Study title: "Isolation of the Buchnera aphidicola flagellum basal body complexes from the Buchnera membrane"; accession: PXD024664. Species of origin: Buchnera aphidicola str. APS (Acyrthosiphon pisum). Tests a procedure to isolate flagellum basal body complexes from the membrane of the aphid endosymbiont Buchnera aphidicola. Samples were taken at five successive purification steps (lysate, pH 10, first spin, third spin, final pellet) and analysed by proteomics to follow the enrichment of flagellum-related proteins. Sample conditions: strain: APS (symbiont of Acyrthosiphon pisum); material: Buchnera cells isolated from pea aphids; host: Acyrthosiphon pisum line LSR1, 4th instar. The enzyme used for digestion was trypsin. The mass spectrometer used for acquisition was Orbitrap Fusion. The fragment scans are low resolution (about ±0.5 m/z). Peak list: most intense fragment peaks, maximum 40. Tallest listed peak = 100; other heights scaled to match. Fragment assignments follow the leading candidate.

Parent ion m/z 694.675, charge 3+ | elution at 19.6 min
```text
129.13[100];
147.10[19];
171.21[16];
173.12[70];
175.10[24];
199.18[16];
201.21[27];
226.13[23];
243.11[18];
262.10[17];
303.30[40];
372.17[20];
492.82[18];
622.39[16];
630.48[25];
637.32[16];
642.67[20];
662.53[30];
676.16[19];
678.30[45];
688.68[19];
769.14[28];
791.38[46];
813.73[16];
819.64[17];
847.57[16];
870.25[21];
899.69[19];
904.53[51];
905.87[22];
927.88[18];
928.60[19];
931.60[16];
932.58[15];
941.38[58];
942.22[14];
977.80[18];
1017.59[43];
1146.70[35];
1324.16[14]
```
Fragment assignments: 129.13 y1-H2O | 372.17 y10+++ | 688.68 p-H2O+++ | 147.10 y1 | 492.82 y9++ | 977.80 y19++ | 927.88 y18++ | 262.10 y2 | 847.57 y8 | 813.73 y16++
Candidates:
1. KVVESAVANAEHNDGADIDK (prob. 90%)
Elemental formula: C86H140N26O34
Calculated mass: 2081.0025 Da
Cleavages seen: 8 of 19
Source protein: Large ribosomal subunit protein uL22 (rplV, P57586)
Order not fixed by the main ion series: V3-E4, S5-A10, N13-I18